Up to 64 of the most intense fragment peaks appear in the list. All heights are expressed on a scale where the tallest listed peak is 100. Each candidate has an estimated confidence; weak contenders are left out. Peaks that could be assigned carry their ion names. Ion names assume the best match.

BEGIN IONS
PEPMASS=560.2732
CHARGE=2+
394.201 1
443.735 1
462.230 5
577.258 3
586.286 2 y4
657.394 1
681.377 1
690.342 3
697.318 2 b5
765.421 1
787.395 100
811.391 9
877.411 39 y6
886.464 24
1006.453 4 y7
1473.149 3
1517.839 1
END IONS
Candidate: LEYQYFEK
Posterior probability: 99%
Modifications: none
Chemical formula: C54H74N10O16
Calculated mass: 1118.5284 Da
Share of listed intensity explained: 23%
Bond coverage: 4 of 7
Protein: FMN dependent NADH:quinone oxidoreductase (azoR, Q18C63)
Protein's organism: Clostridioides difficile
Neutral mass: 1118.532 Da

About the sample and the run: The sample derives from Clostridioides difficile 630. The proteins underwent trypsin digestion.